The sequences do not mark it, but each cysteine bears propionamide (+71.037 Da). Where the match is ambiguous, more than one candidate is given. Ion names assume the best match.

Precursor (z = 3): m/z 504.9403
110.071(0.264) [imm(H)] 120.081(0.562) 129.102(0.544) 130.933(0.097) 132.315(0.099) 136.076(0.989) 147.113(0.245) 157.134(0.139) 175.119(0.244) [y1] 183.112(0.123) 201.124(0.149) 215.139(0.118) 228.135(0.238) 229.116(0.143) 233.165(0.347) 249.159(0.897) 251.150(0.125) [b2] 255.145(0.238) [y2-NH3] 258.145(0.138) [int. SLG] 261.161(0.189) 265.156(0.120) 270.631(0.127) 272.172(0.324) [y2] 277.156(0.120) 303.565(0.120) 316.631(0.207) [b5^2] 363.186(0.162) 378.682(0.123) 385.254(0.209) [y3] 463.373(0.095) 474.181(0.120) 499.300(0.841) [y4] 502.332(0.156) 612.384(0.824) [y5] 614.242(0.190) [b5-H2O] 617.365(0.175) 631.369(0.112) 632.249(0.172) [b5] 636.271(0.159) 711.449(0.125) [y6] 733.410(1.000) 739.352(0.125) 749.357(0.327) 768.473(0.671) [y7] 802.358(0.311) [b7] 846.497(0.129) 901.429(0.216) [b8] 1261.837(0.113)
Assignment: IHM(ox)M(ox)SLGVLNLPR, probability 0.99
Mods: oxidation on M3 and oxidation on M4
Elemental formula: C65H113N19O18S2
Calculated monoisotopic mass: 1511.7952 Da
Error: +2.5 ppm
Share of listed intensity explained: 38%
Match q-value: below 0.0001
From protein: Fatty acid desaturase 6 (FADS6, A2VE15)
Protein positions: 249-261
Measured neutral mass: 1511.799 Da

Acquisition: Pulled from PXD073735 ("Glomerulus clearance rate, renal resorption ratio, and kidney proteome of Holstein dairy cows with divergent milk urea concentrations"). The sample was obtained from Bos taurus. The sample: strain: German Holstein; material: kidney cortex and medulla; medium: total mixed ration, 15% crude protein. The proteins underwent trypsin digestion. Instrument for these spectra: Q Exactive HF.